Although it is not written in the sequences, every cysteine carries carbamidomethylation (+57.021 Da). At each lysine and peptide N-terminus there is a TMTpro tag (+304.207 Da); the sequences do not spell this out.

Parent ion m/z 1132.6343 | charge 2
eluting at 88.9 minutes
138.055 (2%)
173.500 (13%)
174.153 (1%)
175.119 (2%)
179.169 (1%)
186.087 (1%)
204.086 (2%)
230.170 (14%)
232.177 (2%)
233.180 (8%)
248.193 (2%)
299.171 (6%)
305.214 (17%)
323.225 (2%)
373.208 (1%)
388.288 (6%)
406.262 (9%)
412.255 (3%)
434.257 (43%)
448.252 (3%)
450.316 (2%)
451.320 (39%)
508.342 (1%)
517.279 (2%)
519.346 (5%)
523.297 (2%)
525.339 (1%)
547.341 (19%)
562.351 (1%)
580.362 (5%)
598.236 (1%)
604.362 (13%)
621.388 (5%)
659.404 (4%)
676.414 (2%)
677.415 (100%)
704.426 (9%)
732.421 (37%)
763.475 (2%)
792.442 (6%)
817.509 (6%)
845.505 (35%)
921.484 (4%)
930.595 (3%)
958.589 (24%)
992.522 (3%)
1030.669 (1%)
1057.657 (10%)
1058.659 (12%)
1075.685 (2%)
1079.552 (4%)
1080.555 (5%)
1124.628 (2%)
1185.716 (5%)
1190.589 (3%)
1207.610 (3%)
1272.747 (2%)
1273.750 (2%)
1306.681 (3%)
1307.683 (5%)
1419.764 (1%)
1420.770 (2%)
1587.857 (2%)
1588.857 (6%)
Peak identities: internal GQ = 186.087, internal IGQ = 299.171, cleaved tag = 305.214, a1 = 406.262, internal IGQL = 412.255, b1 = 434.257, y1 = 451.320, a2 = 519.346, b2 = 547.341, y2-H2O = 562.351, y2 = 580.362, b3 = 604.362, y3-H2O = 659.404, y3 = 677.415, a4 = 704.426, b4 = 732.421, y4 = 792.442, a5 = 817.509, b5 = 845.505, y5 = 921.484, a6 = 930.595, b6 = 958.589, y6 = 992.522, b7 = 1057.657, b7+i = 1058.659, y7 = 1079.552, y7+i = 1080.555, b8 = 1185.716, y8-NH3 = 1190.589, y8 = 1207.610, b9 = 1272.747, b9+i = 1273.750, y9 = 1306.681, y9+i = 1307.683, y10 = 1419.764, y10+i = 1420.770, b12 = 1587.857
Match: EIGQLIVQSAEDPEK
Confidence: firm, 99%
Modified residues: only the fixed ones
Elemental formula: C87[13C]14H168N20[15N]4O33
Precursor mass error: -0.7 ppm
Cleavages seen: 14 of 14
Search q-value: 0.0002
Observed mass: 2263.254 Da

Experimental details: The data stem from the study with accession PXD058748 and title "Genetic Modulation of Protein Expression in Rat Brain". Taxonomy: Rattus norvegicus. Sample conditions: material: whole brain. Digestion protease: trypsin. MS instrument: Orbitrap Fusion | fragmentation: HCD.